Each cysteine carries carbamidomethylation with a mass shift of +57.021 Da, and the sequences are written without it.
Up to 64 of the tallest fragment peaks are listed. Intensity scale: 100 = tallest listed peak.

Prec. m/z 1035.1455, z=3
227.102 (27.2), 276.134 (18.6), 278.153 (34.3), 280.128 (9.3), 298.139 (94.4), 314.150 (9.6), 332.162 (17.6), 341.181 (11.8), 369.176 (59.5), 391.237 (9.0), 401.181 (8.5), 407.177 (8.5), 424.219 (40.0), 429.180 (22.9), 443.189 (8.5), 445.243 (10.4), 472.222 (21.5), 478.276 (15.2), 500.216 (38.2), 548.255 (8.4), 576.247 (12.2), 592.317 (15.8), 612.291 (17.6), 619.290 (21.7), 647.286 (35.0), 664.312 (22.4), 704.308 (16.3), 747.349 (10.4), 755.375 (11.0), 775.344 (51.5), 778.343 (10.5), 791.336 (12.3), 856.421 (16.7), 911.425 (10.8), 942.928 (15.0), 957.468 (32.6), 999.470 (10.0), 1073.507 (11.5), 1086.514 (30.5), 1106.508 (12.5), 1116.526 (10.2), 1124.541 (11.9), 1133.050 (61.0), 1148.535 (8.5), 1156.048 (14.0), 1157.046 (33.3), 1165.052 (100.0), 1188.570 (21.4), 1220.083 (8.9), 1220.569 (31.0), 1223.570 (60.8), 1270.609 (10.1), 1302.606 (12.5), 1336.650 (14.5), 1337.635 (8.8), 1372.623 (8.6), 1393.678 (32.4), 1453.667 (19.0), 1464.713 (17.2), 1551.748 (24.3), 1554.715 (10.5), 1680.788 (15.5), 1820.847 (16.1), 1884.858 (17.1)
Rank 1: APEAMFQPSFLGM[Oxidation]ESAGIHETTYNSIMK [confident]
Molecular formula: C136H207N33O44S3
Monoisotopic mass: 3102.4137 Da
Share of listed intensity explained: 79%
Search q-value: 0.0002
Measured neutral mass: 3102.415 Da
Ion assignments: 278.15 -> y2+ +MK | 391.24 -> y3+ +I | 592.32 -> y5+ +NS | 755.38 -> y6+ +Y | 856.42 -> y7+ +T | 957.47 -> y8+ +T | 1086.51 -> y9+ +E | 1223.57 -> y10+ +H | 612.29 -> y10++ | 1336.65 -> y11+ +I | 1393.68 -> y12+ +G | 1464.71 -> y13+ +A | 1551.75 -> y14+ +S | 1680.79 -> y15+ +E | 1884.86 -> y17+ +GM[Oxidation] | 942.93 -> y17++ | 999.47 -> y18++ +L | 1116.53 -> y20++ +SF | 1165.05 -> y21++ +P | 1302.61 -> y23++ +FQ | 298.14 -> b3+ +APE | 369.18 -> b4+ +A | 500.22 -> b5+ +M | 647.29 -> b6+ +F | 775.34 -> b7+ +Q | 1820.85 -> y17-CH4SO+ | 1133.05 -> y21-CH4SO++ | 1156.05 -> y21-H2O++ | 1220.57 -> y22-NH3++ | 1270.61 -> y23-CH4SO++ | 280.13 -> b3-H2O+ | 341.18 -> a4+ | 472.22 -> a5+ | 619.29 -> a6+ | 747.35 -> a7+ | 227.10 -> int. PE | 276.13 -> int. FQ | 314.15 -> int. PSF-H2O | 332.16 -> int. PSF | 407.18 -> int. MFQ | 429.18 -> int. PEAM | 445.24 -> int. PSFL | 576.25 -> int. PEAMF | 704.31 -> int. PEAMFQ

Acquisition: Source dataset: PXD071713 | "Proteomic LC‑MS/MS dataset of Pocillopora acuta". Sample: Pocillopora acuta. Sample details: material: whole larvae (pool of 10); time: planula larva. The sample was digested using trypsin. Setup: Q Exactive HF, HCD.